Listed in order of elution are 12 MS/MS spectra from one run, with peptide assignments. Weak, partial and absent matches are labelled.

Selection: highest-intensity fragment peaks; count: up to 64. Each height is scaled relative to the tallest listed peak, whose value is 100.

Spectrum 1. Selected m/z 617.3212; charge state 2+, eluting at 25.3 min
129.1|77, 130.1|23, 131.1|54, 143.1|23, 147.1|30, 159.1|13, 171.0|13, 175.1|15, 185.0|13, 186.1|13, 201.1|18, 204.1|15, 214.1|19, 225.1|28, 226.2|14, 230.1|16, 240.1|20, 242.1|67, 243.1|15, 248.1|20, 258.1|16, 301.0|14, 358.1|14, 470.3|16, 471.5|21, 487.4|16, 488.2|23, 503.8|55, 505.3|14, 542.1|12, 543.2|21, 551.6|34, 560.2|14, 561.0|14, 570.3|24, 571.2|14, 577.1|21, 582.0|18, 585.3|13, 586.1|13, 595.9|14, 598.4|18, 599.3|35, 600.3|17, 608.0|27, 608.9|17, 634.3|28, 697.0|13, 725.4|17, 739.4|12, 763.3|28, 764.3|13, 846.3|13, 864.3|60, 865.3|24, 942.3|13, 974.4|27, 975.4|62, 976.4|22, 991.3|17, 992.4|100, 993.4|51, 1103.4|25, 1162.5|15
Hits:
  LQQTESE[Carbamidomethyl]LTK (prob. 0.50)
  LQQTE[Carbamidomethyl]SELTK (prob. 0.25)
Positional isomers that this scan does not fully resolve.
Fragment assignments (top candidate): 129.1 y1-18; 147.1 y1; 214.1 a2; 225.1 b2-17; 230.1 y2-18; 242.1 b2; 248.1 y2; 634.3 y5; 763.3 y6; 764.3 y6 13C; 846.3 y7-18; 864.3 y7; 865.3 y7 13C; 974.4 y8-18; 975.4 y8-17; 976.4 y8-17 13C; 992.4 y8; 993.4 y8 13C; 1103.4 y9-17

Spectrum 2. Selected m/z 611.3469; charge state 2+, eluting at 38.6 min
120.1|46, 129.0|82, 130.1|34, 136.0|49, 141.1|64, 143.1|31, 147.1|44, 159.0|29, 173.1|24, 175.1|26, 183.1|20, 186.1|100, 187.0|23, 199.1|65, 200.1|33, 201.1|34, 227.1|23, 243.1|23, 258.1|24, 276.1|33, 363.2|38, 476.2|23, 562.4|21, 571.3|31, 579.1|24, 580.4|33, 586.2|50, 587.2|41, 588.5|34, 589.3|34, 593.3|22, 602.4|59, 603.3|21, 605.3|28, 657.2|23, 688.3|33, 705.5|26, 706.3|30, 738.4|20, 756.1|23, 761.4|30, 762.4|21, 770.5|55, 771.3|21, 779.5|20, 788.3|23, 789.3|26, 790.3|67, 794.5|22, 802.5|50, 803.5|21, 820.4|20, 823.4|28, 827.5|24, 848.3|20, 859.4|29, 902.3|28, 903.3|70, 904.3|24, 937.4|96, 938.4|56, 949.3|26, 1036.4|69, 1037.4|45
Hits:
  [Carbamidomethyl]-KVNSFLLSEK (prob. 0.70)
  K[Carbamidomethyl]VNSFLLSEK (prob. 0.15)
Positional isomers that this scan does not fully resolve.
Fragment assignments (top candidate): 120.1 immonium F; 129.0 y1-18; 147.1 y1; 186.1 b1; 258.1 y2-18; 276.1 y2; 363.2 y3; 476.2 y4; 589.3 y5; 602.4 precursor-18^2; 605.3 a5; 823.4 y7; 859.4 b7; 937.4 y8; 938.4 y8 13C; 1036.4 y9; 1037.4 y9 13C

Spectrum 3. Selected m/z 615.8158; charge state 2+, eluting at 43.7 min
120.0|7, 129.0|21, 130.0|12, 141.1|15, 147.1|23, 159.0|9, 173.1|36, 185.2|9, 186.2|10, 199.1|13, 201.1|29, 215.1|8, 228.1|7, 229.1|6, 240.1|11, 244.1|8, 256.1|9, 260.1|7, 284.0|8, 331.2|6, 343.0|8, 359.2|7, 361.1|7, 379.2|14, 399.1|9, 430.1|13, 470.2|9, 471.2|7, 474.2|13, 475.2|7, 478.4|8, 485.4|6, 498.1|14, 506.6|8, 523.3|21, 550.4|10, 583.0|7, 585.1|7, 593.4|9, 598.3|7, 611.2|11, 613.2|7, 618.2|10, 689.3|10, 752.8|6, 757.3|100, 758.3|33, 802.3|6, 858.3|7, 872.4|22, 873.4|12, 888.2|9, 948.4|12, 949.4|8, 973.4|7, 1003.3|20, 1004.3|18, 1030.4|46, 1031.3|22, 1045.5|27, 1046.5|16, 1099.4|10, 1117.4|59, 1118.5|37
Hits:
  ISGTDPE[Carbamidomethyl]DVIK (prob. 0.55)
  ISGTDPED[Carbamidomethyl]VIK (prob. 0.20)
Positional isomers that this scan does not fully resolve.
Fragment assignments (top candidate): 129.0 y1-18; 147.1 y1; 173.1 a2; 201.1 b2; 240.1 b3-18; 260.1 y2; 331.2 a4; 359.2 y3; 379.2 y6^2; 474.2 b5 or y4; 478.4 y8-18^2; 550.4 y10-18^2; 757.3 y6 or b7; 872.4 y7; 873.4 y7 13C; 973.4 y8; 1030.4 y9; 1031.3 y9 13C; 1117.4 y10; 1118.5 y10 13C

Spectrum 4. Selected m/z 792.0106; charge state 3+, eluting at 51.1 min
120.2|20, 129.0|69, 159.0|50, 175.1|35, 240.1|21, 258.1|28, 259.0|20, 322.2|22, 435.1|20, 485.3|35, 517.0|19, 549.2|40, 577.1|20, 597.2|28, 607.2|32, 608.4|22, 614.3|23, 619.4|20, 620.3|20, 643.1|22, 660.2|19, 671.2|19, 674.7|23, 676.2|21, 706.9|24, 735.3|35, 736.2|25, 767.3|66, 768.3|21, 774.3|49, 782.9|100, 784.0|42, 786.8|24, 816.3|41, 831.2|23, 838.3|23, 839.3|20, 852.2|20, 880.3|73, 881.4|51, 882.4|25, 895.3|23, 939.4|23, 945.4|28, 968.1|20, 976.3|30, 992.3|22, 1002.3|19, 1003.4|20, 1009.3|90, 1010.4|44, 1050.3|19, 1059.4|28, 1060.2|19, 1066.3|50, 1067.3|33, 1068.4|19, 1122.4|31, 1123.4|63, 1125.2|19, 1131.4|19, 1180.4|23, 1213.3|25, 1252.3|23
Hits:
  KFESDC[Carbamidomethyl]IELENNC[Carbamidomethyl]E[Carbamidomethyl]NLM[Oxidation]R (prob. 0.70)
  KFESDC[Carbamidomethyl]IELE[Carbamidomethyl]NNC[Carbamidomethyl]ENLM[Oxidation]R (prob. 0.05)
Positional isomers that this scan does not fully resolve.
Fragment assignments (top candidate): 175.1 y1; 258.1 b2-18; 322.2 y2; 435.1 y3; 549.2 y4; 607.2 b5; 735.3 y5; 767.3 b6; 768.3 b6 13C; 880.3 b7; 881.4 b7 13C; 895.3 y6; 976.3 y15-18^2; 992.3 b8-17 or y7-17; 1009.3 y7 or b8; 1050.3 y16^2; 1122.4 b9; 1123.4 y8; 1252.3 y9

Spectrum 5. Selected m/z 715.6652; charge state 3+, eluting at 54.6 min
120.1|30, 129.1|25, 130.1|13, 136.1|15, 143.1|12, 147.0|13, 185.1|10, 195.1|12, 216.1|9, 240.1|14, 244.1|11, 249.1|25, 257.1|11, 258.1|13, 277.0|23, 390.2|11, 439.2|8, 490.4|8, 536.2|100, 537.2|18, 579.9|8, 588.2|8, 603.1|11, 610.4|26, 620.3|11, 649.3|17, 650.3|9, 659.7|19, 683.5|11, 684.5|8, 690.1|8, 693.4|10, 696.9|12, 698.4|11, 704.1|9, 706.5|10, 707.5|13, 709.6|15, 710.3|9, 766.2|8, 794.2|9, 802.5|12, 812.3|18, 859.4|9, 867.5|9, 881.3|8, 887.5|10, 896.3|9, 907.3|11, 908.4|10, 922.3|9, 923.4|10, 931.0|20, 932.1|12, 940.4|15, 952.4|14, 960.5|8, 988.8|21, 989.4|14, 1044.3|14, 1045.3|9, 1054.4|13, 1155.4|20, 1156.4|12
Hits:
  [Carbamidomethyl]-QVGSLDTTELHLEDENC[Carbamidomethyl]K (prob. 0.35)
Fragment assignments: 129.1 y1-18; 147.0 y1; 257.1 a2; 709.6 precursor-18^3; 794.2 y6; 802.5 y13^2; 859.4 b8; 907.3 y7; 931.0 y16^2; 1044.3 y8; 1045.3 y8 13C

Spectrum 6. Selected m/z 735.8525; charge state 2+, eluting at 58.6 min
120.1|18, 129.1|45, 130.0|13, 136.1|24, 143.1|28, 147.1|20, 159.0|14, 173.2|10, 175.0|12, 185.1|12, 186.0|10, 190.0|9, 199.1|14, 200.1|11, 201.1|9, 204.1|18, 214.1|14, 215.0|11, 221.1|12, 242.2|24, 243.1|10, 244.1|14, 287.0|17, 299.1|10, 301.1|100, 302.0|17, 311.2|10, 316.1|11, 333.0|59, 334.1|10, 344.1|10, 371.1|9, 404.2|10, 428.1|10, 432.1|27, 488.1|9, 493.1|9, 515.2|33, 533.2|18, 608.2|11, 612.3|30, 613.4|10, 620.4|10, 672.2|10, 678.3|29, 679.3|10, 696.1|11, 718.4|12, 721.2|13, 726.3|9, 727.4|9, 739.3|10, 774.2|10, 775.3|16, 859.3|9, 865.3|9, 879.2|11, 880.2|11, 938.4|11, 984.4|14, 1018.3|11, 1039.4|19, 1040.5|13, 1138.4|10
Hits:
  [Carbamidomethyl]-C[Carbamidomethyl]DVTYYPTIPGK (prob. 0.50)
  C[Carbamidomethyl]D[Carbamidomethyl]VTYYPTIPGK (prob. 0.25)
Positional isomers that this scan does not fully resolve.
Fragment assignments (top candidate): 129.1 y1-18; 136.1 immonium Y; 147.1 y1; 190.0 a1; 204.1 y2; 301.1 y3; 333.0 b2; 404.2 a3; 432.1 b3; 515.2 y5 or b4-18; 533.2 b4; 612.3 y6; 613.4 y6 13C; 678.3 b5-18; 679.3 b5-18 13C; 696.1 b5; 775.3 y7; 859.3 b6; 938.4 y8 or b7-18; 1039.4 y9 or b8-18; 1138.4 y10

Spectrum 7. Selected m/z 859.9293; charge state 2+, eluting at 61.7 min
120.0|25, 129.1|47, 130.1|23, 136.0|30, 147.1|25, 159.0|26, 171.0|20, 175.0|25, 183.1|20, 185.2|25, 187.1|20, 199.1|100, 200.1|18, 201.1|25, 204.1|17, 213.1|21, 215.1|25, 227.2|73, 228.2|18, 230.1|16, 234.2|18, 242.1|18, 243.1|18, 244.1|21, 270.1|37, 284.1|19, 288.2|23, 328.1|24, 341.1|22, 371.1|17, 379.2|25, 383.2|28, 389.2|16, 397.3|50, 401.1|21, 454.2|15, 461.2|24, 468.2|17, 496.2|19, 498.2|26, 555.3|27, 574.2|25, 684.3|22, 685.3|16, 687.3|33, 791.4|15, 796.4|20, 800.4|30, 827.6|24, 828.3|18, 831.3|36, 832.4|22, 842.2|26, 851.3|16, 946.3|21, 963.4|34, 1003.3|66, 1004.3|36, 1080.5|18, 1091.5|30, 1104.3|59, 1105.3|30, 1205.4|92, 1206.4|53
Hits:
  LITSVTTGDFE[Carbamidomethyl]TYSK (prob. 0.65)
Fragment assignments: 120.0 immonium F; 129.1 y1-18; 136.0 immonium Y; 147.1 y1; 199.1 a2; 227.2 b2; 234.2 y2; 328.1 b3; 379.2 y3-18; 397.3 y3; 496.2 b5-18; 498.2 y4; 684.3 y5; 831.3 y6; 832.4 y6 13C; 946.3 y7; 1003.3 y8; 1004.3 y8 13C; 1104.3 y9; 1105.3 y9 13C; 1205.4 y10; 1206.4 y10 13C

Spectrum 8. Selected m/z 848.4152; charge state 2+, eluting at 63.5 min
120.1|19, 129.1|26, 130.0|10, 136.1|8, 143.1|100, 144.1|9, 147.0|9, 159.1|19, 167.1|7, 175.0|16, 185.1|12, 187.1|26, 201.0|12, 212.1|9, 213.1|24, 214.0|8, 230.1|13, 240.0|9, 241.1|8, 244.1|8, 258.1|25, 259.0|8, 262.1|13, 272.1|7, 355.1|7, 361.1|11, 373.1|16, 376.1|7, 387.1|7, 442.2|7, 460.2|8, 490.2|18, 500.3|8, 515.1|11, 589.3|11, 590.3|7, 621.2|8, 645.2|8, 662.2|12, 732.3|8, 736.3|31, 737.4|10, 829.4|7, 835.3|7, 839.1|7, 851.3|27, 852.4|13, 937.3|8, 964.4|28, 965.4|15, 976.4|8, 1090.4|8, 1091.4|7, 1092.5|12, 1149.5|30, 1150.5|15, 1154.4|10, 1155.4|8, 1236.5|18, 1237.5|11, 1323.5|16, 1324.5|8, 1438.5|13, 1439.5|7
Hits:
  [Carbamidomethyl]-LSDSSGQLDFVEVSR (prob. 0.65)
Fragment assignments: 120.1 immonium F; 143.1 a1; 175.0 y1; 230.1 a2; 240.0 b2-18; 244.1 y2-18; 258.1 b2; 262.1 y2; 355.1 b3-18; 361.1 y3; 373.1 b3; 442.2 b4-18; 460.2 b4; 490.2 y4; 589.3 y5; 662.2 y12^2; 732.3 b7; 736.3 y6; 737.4 y6 13C; 851.3 y7; 852.4 y7 13C; 964.4 y8; 965.4 y8 13C; 1090.4 b10-17; 1091.4 b10-17 13C; 1092.5 y9; 1149.5 y10; 1150.5 y10 13C; 1236.5 y11; 1237.5 y11 13C; 1323.5 y12; 1324.5 y12 13C; 1438.5 y13; 1439.5 y13 13C

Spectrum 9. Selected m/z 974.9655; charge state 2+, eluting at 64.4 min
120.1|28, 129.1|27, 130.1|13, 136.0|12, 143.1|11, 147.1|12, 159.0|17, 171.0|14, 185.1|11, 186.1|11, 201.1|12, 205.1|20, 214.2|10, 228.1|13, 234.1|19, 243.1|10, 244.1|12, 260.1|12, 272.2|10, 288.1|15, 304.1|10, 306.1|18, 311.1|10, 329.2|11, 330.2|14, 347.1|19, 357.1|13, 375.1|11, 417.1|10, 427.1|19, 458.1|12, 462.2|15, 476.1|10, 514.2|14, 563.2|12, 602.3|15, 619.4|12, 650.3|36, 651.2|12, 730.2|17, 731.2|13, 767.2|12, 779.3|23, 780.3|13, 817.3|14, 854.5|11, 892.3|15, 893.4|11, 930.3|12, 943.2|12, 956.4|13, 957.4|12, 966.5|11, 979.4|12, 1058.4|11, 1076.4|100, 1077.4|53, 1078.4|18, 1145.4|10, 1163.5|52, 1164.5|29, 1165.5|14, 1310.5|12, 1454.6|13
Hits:
  FGTSTGSFSPSLESTDLSK selected as M+1 (prob. 0.99)
Theoretical neutral mass: 1946.9109 Da
Intensity explained: 54%
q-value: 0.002
Fragment assignments: 129.1 y1-18; 147.1 y1; 205.1 b2; 234.1 y2; 288.1 b3-18; 306.1 b3; 329.2 y3-18; 330.2 y3-17; 347.1 y3; 375.1 b4-18; 462.2 y4; 476.1 b5-18; 563.2 y5; 650.3 y6; 651.2 y6 13C; 767.2 b8-18; 779.3 y7; 780.3 y7 13C; 892.3 y8; 979.4 y9; 1076.4 y10; 1077.4 y10 13C; 1163.5 y11; 1164.5 y11 13C; 1310.5 y12; 1454.6 y14

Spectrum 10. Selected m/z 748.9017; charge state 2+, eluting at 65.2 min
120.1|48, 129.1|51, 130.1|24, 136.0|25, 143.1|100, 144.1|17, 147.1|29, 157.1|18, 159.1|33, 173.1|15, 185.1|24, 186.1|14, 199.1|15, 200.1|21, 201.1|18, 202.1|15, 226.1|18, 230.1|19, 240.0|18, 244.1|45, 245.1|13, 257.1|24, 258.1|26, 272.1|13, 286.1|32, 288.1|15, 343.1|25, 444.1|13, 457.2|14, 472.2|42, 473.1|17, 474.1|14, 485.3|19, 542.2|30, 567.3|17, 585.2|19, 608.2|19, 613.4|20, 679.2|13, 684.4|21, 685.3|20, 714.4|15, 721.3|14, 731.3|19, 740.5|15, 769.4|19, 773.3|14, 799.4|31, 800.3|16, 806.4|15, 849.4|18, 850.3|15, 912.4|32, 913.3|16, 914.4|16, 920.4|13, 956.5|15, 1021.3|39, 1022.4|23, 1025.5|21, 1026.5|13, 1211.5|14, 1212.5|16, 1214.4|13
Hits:
  [Carbamidomethyl]-IDGELLDAAGPQLK (prob. 0.50)
  ID[Carbamidomethyl]GELLDAAGPQLK (prob. 0.20)
Positional isomers that this scan does not fully resolve.
Fragment assignments (top candidate): 129.1 y1-18; 143.1 a1; 147.1 y1; 258.1 a2; 286.1 b2; 343.1 b3; 444.1 a4; 472.2 b4; 473.1 b4 13C; 485.3 y4; 542.2 y5; 567.3 b5-18; 585.2 b5; 613.4 y6; 684.4 y7; 799.4 y8; 800.3 y8 13C; 912.4 y9; 913.3 y9 13C; 1025.5 y10; 1026.5 y10 13C; 1211.5 y12

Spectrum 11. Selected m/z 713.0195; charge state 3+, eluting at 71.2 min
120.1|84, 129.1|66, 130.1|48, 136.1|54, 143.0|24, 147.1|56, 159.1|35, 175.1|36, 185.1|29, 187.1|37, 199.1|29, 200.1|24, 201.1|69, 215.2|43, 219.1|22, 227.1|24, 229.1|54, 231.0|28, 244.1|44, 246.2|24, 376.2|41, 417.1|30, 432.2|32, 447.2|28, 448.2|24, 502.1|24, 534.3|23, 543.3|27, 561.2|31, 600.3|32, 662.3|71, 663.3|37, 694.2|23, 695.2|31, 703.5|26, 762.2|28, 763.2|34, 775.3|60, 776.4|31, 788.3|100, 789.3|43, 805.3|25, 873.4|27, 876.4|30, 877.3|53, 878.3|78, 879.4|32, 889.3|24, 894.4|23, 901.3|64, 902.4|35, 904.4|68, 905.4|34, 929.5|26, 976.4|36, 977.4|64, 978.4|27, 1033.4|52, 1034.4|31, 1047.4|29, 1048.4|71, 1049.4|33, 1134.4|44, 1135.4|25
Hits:
  VDSDKDGAITTEELTEWVK selected as M+1 (prob. 0.99)
Theoretical neutral mass: 2135.0270 Da
Intensity explained: 37%
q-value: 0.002
Fragment assignments: 147.1 y1; 159.1 immonium W; 187.1 a2; 246.2 y2; 417.1 b4; 432.2 y3; 502.1 b10^2; 543.3 b11-18^2 or y4-18; 561.2 y4; 662.3 y5; 663.3 y5 13C; 775.3 y6; 776.4 y6 13C; 788.3 b8 or b15^2; 901.3 b9; 902.4 b9 13C; 904.4 y7; 905.4 y7 13C; 1033.4 y8; 1034.4 y8 13C; 1134.4 y9; 1135.4 y9 13C

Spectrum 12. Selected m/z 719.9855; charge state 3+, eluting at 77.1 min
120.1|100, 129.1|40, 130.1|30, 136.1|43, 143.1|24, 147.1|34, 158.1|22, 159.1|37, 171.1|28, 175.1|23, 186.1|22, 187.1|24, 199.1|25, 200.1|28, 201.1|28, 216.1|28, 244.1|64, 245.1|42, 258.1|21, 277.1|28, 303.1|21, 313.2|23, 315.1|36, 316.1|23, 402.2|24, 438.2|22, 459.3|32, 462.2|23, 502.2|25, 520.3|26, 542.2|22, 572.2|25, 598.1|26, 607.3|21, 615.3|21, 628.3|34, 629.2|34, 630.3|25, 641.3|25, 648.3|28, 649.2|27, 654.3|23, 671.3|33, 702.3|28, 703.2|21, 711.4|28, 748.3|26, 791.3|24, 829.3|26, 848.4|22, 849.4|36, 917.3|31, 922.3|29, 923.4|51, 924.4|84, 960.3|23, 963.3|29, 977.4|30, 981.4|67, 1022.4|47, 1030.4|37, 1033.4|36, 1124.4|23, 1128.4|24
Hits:
  NADC[Carbamidomethyl]SLNFGSQDEAWFAPK selected as M+1 (prob. 0.99)
Theoretical neutral mass: 2155.9269 Da
Intensity explained: 30%
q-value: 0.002
Fragment assignments: 120.1 immonium F; 129.1 y1-18; 147.1 y1; 158.1 a2 or y3^2; 159.1 immonium W; 186.1 b2; 244.1 y2; 315.1 y3; 462.2 y4; 648.3 y5; 702.3 y6-17; 848.4 y7; 849.4 y15^2; 922.3 b8; 963.3 y8; 1022.4 y18^2

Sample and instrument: Organism(s): Exaiptasia diaphana. The study asks how the identity of the dinoflagellate symbiont (native Breviolum minutum versus non-native Symbiodinium microadriaticum or Durusdinium trenchii) shapes the host proteome and metabolome response of the anemone Aiptasia to heat stress. Inoculated anemones were kept at control temperature or ramped to 32 °C, with 5 replicate jars per symbiont and temperature, and the host fraction was analysed. The sample: material: host tissue fraction (symbionts removed). Digestion was done with trypsin. Spectra from Orbitrap Fusion Lumos, fragmentation method HCD. The fragment scans are low resolution (about ±0.5 m/z).